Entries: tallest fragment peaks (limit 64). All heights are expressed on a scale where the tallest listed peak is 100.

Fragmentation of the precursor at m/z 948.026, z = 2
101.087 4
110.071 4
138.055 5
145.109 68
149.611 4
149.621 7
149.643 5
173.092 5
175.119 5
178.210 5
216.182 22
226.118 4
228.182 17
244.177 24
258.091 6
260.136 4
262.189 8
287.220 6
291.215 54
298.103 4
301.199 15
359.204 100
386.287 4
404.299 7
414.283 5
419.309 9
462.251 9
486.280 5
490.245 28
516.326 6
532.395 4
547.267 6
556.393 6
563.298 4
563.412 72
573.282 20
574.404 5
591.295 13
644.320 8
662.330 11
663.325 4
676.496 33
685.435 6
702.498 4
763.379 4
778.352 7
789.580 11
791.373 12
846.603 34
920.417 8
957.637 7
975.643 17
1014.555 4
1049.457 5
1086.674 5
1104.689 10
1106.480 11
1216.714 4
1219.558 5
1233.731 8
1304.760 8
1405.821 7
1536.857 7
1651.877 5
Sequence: (+144.10)-VN(+0.98)MTAEEEGLLK(+144.10)K(+144.10) - 0.99
Intensity explained: 79%
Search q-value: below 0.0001
Protein's organism: Mus musculus
Observed mass: 1894.037 Da
Fragment ions:
- 359.204: b2
- 563.412: y2
- 145.109: intact tag
- 291.215: y1
- 846.603: y5
- 676.496: y3
- 490.245: b3
- 244.177: b1
- 216.182: a1
- 573.282: b4-H2O
- 975.643: y6
- 591.295: b4
- 791.373: b6
- 789.580: y4
- 1106.480: b9
- 662.330: b5
- 1104.689: y7
- 462.251: a3
- 920.417: b7
- 644.320: b5-H2O
- 1304.760: y9
- 1233.731: y8
- 957.637: y6-H2O
- 1536.857: y11
- 1405.821: y10
- 556.393: internal-GLLK(+144.10)
- 1651.877: y12
- 1086.674: y7-H2O
- 1049.457: b8
- 1219.558: b10
- 173.092: internal-TA
- 386.287: internal-LK(+144.10)
- 563.298: a4
- 1216.714: y8-NH3
- 763.379: a6

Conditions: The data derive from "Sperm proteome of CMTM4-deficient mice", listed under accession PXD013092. organism=Mus musculus. Sample details: material: sperm; itraq mix: Cmtm4 knockout and wild type. Peptides were generated by digestion with trypsin. The instrument used was Q Exactive.